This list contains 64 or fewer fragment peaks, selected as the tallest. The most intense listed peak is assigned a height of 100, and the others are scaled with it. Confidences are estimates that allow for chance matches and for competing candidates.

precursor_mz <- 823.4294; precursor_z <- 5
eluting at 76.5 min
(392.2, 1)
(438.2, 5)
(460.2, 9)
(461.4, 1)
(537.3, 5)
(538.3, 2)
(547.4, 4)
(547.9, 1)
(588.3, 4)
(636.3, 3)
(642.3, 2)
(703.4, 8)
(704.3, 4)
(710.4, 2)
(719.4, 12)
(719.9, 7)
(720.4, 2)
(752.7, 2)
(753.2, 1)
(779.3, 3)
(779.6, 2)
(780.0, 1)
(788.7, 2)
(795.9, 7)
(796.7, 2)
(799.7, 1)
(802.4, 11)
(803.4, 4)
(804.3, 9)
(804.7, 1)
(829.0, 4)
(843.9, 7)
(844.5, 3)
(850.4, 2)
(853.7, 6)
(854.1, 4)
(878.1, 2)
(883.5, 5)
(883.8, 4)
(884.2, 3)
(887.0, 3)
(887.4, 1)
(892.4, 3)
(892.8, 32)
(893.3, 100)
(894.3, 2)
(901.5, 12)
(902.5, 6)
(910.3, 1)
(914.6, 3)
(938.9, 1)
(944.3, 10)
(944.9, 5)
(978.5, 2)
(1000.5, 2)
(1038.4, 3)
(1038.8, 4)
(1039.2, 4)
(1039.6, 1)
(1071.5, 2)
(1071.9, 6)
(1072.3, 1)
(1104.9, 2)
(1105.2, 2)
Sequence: [+304.2071]-SK[+304.2071]PGDPALVLTN[+0.9840]GHC[+57.0215]VESGFPGPGEVVVDQPSTR
Probability: 0.80
Peak labels:
y4 460.2
y5 588.3
y6 703.4
y7 802.4
y8 901.5
y9 1000.5
y14(2+) 719.4
b5(2+) 547.4
b20(3+) 892.8
b22(3+) 944.3
y8-H2O 883.5
y4 13C 461.4
y6 13C 704.3
y7 13C 803.4
y8 13C 902.5

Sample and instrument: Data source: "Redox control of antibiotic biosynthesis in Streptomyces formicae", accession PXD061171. Derived from Streptomyces formicae. Conditions of this sample: material: whole-cell biomass; medium: SFM agar; time: 5 days growth. Enzyme: trypsin. The mass spectrometer used was Orbitrap Eclipse, with CID as the fragmentation method. MS2 resolution: low (0.5 m/z tolerance).